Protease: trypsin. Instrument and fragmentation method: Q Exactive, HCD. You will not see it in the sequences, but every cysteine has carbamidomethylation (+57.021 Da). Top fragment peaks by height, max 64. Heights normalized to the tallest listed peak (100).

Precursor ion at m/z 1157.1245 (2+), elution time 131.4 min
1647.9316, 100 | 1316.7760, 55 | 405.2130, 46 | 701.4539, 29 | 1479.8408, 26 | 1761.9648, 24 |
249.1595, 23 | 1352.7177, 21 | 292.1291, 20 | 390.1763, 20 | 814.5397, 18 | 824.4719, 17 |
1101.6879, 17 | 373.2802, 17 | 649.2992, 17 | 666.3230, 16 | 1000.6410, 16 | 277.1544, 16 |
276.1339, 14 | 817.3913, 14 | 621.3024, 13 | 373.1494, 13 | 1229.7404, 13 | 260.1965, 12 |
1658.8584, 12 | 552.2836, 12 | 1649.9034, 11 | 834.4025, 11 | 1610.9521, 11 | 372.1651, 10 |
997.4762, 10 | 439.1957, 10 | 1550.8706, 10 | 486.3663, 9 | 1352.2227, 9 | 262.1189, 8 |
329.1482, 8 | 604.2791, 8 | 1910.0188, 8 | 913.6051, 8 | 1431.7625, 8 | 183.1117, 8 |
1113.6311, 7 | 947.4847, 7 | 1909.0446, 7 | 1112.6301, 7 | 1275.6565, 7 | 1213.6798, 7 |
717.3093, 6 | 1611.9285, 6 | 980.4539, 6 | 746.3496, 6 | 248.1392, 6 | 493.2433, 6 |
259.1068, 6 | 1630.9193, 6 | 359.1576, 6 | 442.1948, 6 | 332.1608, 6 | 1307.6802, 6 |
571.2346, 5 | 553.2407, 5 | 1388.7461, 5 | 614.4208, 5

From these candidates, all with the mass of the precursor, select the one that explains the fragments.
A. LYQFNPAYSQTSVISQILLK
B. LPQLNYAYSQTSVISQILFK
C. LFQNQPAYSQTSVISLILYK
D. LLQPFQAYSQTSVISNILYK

The answer is A. Totals of matched b and y ions: 22 for A, 0 for B, 0 for C and 1 for D.

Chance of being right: 99%
Assigned peaks: {"248.1392": "int(QF-CO)", "249.1595": "a2", "260.1965": "y2", "262.1189": "int(FN)", "276.1339": "int(QF)", "277.1544": "b2", "292.1291": "int(YQ)", "332.1608": "int(PAY)", "373.2802": "y3", "390.1763": "int(QFN)", "405.2130": "b3", "439.1957": "int(YQF)", "486.3663": "y4", "552.2836": "b4", "553.2407": "int(YQFN)", "614.4208": "y5", "649.2992": "b5-NH3", "666.3230": "b5", "701.4539": "y6", "746.3496": "b6-NH3", "814.5397": "y7", "817.3913": "b7-NH3", "824.4719": "y15++", "913.6051": "y8", "980.4539": "b8-NH3", "997.4762": "b8", "1000.6410": "y9", "1101.6879": "y10", "1229.7404": "y11", "1316.7760": "y12", "1479.8408": "y13", "1550.8706": "y14", "1630.9193": "y15-NH3", "1647.9316": "y15", "1761.9648": "y16", "1909.0446": "y17"}